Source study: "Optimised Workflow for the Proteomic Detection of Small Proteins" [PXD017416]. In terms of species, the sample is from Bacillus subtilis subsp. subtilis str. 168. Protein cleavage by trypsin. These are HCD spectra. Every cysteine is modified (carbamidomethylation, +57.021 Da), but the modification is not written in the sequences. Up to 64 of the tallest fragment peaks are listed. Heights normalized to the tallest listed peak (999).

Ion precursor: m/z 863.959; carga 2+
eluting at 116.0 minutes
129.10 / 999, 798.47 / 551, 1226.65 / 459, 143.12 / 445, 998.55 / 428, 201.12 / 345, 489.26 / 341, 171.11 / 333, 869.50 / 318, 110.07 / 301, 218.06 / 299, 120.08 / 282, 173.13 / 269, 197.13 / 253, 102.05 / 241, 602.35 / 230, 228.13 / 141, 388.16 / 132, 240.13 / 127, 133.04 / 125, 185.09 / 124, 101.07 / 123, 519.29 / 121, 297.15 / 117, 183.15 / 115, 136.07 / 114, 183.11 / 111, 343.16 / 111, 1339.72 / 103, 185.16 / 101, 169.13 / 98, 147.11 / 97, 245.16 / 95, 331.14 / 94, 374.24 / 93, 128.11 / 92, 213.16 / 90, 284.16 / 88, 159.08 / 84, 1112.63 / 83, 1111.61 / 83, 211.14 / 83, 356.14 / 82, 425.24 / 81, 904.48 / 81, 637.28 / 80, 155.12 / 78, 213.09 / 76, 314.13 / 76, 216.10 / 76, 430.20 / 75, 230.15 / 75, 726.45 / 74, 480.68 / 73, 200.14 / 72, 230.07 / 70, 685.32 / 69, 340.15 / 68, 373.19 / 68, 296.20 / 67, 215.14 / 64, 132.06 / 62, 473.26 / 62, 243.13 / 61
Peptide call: AVGCIDIEAPVIDNLK (99%)
Chemical formula: C75H127N19O25S
Theoretical neutral mass: 1725.8971 Da
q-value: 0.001
Species: Bacillus subtilis
Measured neutral mass: 1725.903 Da
Specificity: one end was not made by the enzyme
Peaks accounted for: 129.10 y1-H2O; 798.47 y7; 1226.65 y11; 143.12 a2; 998.55 y9; 489.26 y4; 171.11 b2; 869.50 y8; 102.05 immonium E; 602.35 y5; 228.13 b3; 388.16 b4; 133.04 immonium C(cam); 343.16 internal IDN; 1339.72 y12; 147.11 y1; 331.14 internal GCI; 374.24 y3; 200.14 a3